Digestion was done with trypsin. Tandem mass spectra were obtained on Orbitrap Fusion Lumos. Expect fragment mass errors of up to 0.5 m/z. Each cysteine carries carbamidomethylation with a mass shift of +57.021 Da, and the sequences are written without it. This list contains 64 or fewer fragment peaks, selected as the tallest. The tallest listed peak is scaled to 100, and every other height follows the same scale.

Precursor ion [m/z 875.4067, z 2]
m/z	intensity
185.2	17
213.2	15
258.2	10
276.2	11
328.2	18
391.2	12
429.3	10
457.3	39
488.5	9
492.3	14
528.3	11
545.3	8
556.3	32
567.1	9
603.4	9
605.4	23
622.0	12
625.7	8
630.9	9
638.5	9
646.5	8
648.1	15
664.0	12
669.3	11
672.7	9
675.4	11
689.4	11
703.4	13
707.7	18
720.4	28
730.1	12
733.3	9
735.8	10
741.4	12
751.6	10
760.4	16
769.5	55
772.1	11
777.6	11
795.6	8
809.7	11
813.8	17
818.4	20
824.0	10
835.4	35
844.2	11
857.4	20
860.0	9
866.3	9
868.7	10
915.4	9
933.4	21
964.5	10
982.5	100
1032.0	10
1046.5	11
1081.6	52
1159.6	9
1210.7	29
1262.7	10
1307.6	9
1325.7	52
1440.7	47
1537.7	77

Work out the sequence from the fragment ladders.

Precursor neutral mass is 1748.799 Da (m/z 875.4067, charge state 2+).

y series read C-terminus first; origin at water plus a proton (19.018):
y2 276.2: +257.2 = maybe A + W, or C(+57.02) + P, or E + K/Q, or R + T; order not shown
y3 391.2: +115.0 = D
y4 492.3: +101.1 = T
y5 605.4: +113.1 = L/I
y6 720.4: +115.0 = D
y7 835.4: +115.0 = D
y8 982.5: +147.1 = F
y9 1081.6: +99.1 = V
y10 1210.7: +129.1 = E
y11 1325.7: +115.0 = D
y12 1440.7: +115.0 = D
y13 1537.7: +97.0 = P
Delta (MH+ - last y): 212.1 = maybe D + P, or L/I + V; order not shown

Reading the b ions from the N-terminus, with a proton (1.007) as the start:
b2 213.2: +212.2 = maybe D + P, or L/I + V; order not shown
b? 669.3: +456.1 = a stretch that the mass alone does not identify
b? 915.4: +246.1 = maybe D + M, or F + V, or M(+15.99) + V; order not shown

The steps fix [212.2]PDDEVFDDLTD[257.2], where a mass stands for residues that they leave open. L is written for L/I.

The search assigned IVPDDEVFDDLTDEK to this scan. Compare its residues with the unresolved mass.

IV accounts for the 212.2 gap (calc. 212.152).
EK accounts for the 257.2 gap (calc. 257.138).
The peptide's calculated mass is 1748.799 Da.

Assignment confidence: almost certain
Annotated peaks: y8 982.5, y13 1537.7, y13++ 769.5, y11 1325.7, y9 1081.6, y12 1440.7, y7 835.4, y10 1210.7, y6 720.4, y5 605.4, y7-NH3 818.4, a2 185.2, b2 213.2, y4 492.3, y6-NH3 703.4, y3 391.2, b6 669.3, y2 276.2, y8-H2O 964.5, y2-H2O 258.2, b8 915.4